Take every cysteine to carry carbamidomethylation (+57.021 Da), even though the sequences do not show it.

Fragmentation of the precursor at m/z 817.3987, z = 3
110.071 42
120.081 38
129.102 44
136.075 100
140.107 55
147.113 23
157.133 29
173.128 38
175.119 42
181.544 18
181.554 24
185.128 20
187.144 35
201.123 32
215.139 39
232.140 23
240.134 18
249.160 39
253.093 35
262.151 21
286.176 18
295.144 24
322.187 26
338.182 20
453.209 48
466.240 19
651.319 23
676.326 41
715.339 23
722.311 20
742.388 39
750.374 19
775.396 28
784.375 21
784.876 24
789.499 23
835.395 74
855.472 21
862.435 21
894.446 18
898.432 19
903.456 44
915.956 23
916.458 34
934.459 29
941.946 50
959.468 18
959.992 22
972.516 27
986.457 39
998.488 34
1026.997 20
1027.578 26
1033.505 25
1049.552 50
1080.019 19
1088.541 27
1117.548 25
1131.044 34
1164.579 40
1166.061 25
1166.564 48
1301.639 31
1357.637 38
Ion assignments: 175.119 = y1, 262.151 = y2, 676.326 = y5, 775.396 = y6, 903.456 = y7, 1117.548 = y9, 295.144 = b2, 651.319 = b5, 120.081 = immonium F
Peptide candidates:
1. FFLQDPQSQELDVQVK[Propionyl]DDSR	tentative, 40%
Precursor neutral mass: 2449.174 Da

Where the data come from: Species listed for the study: Escherichia coli and Homo sapiens. Experimental condition: strain: A549; material: cells; treatment: 4% formaldehyde fixation; dose: 1 mM labeling reagent; time: 30 min labeling; medium: Ham's F-12K with 10% FBS. The digesting enzyme was trypsin. MS/MS on Orbitrap Eclipse, fragmentation by HCD.